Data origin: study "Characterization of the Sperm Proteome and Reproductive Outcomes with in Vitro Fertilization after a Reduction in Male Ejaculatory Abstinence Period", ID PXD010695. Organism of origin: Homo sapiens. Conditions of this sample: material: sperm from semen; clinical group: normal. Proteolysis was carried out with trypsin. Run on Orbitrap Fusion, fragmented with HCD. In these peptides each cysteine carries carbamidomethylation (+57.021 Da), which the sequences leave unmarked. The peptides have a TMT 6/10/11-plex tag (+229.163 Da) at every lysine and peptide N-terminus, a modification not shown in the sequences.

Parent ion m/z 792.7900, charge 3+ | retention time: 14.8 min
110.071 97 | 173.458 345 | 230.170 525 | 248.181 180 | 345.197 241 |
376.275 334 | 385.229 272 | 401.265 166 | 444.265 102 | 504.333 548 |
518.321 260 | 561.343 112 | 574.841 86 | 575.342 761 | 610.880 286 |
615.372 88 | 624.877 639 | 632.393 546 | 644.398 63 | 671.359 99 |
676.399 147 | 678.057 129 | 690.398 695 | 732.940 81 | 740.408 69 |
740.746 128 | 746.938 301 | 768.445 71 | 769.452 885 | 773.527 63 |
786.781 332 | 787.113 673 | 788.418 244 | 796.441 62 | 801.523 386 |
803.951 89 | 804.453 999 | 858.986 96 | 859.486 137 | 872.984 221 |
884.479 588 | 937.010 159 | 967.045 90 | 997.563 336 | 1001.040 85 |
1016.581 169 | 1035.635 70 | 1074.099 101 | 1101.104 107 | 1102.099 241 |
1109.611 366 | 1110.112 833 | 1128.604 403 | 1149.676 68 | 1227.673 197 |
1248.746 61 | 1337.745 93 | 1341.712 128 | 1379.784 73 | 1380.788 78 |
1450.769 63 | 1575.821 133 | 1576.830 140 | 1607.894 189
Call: DVKPHNVMIDHQQK [0.99]
Mods: only the fixed ones
Elemental formula: C96[13C]12H177N26[15N]3O28S
Precursor mass error: +5.4 ppm
Bond coverage: 12 of 13
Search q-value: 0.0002
Protein match: Casein kinase II subunit alpha' (CSNK2A2, P19784)
Location: 157-170
Protein's organism: Homo sapiens
Precursor neutral mass: 2375.348 Da
Marked peaks: 110.071 [imm. H], 230.170 [cleaved tag], 345.197 [b1], 376.275 [y1], 385.229 [y4^2], 401.265 [b3^2], 444.265 [b2], 504.333 [y2], 518.321 [b5^2], 575.342 [b6^2], 615.372 [y3-NH3], 624.877 [b7^2], 632.393 [y3], 671.359 [y9^2], 678.057 [y13^3], 690.398 [b8^2], 746.938 [b9^2], 769.452 [y4], 773.527 [a3], 786.781 [precursor-H2O^3], 787.113 [precursor-NH3^3], 788.418 [y11^2], 801.523 [b3], 804.453 [b10^2], 872.984 [b11^2], 884.479 [y5], 937.010 [b12^2], 967.045 [y12^2], 997.563 [y6], 1001.040 [b13^2], 1016.581 [y13^2], 1035.635 [b5], 1128.604 [y7], 1149.676 [b6], 1227.673 [y8], 1248.746 [b7], 1341.712 [y9], 1379.784 [b8], 1380.788 [b8 M+1], 1575.821 [y11], 1576.830 [y11 M+1], 1607.894 [b10]